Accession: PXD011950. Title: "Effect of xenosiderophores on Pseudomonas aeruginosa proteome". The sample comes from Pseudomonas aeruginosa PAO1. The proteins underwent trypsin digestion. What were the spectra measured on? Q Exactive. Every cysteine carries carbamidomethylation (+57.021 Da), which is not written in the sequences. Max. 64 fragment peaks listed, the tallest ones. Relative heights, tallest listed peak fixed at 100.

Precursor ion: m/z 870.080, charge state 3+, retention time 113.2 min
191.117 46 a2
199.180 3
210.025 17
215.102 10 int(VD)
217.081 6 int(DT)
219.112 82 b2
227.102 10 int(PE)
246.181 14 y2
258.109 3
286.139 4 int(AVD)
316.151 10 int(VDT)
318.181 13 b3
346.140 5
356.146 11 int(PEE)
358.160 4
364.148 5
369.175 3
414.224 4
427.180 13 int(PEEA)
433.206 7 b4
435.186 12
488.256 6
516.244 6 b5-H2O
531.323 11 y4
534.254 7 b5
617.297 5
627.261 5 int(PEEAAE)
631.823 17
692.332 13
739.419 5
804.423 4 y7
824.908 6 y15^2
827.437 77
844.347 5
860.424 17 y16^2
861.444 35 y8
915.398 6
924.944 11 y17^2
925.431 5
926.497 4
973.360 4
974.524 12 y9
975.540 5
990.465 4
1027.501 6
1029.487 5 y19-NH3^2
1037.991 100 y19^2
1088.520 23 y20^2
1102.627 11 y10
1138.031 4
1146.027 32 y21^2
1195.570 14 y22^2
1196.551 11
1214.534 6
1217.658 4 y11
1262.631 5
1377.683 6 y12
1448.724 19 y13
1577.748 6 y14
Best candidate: FAVDTPEEAAEACDKIGGSEWVVK (confidence 0.99)
Share of listed intensity explained: 70%
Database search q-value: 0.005
Protein: Succinate--CoA ligase [ADP-forming] subunit beta (sucC, P53593)
Species: Pseudomonas aeruginosa